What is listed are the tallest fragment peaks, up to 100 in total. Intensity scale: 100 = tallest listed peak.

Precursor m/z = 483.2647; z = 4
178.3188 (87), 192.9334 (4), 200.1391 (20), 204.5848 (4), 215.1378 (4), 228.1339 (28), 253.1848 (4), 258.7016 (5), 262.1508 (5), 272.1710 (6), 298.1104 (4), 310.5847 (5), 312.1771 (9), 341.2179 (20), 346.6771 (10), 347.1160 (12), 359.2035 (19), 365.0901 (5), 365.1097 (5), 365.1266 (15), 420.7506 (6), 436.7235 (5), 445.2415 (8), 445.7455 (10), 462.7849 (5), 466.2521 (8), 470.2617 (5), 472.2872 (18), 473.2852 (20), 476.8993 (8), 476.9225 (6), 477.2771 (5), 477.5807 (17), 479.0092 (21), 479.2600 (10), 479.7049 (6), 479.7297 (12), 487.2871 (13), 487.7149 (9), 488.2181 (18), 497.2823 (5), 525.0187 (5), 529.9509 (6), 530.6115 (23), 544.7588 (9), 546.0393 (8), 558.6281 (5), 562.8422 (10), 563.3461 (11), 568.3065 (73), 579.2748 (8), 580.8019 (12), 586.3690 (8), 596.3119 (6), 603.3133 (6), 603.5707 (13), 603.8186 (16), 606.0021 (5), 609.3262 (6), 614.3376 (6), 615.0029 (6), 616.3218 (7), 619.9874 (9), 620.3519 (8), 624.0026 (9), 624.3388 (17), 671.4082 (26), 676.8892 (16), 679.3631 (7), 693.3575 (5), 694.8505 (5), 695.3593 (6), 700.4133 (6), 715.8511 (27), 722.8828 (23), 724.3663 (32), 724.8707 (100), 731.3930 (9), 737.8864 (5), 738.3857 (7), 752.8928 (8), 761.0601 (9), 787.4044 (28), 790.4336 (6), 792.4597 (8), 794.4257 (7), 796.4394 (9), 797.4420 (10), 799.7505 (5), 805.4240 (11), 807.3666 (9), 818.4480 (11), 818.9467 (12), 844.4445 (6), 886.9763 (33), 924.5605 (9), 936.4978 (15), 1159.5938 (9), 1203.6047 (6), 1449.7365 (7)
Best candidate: NLLEALRPSIMPEPGHR (uncertain, 50%); else NLLEALRPSLMPEPGHR (uncertain, 50%)
Leucine and isoleucine cannot be told apart here.
Peak identities, taking the likeliest candidate:
m/z 200.14: a2
m/z 228.13: b2
m/z 312.18: y2
m/z 341.22: b3
m/z 346.68: y6 2+
m/z 462.78: c8 2+
m/z 466.25: y4
m/z 470.26: b4
m/z 479.01: prec-NH3 4+
m/z 479.26: prec-NH3 4+ M+1
m/z 487.29: c4
m/z 530.61: y14 3+
m/z 562.84: c10 2+
m/z 563.35: c10 2+ M+1
m/z 568.31: y15 3+
m/z 579.27: z5
m/z 606.00: y16 3+
m/z 671.41: c6
m/z 676.89: c12 2+
m/z 722.88: z13 2+
m/z 787.40: z14 2+
m/z 807.37: z7
m/z 818.45: c15 2+
m/z 818.95: c15 2+ M+1
m/z 886.98: c16 2+
m/z 924.56: c8

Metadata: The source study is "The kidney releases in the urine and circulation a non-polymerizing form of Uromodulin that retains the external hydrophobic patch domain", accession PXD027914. Sample details: organism: Homo sapiens; method: Orbitrap Fusion Lumos, trypsin digest, EThcD. For digestion, trypsin was used. Precursors were fragmented using EThcD.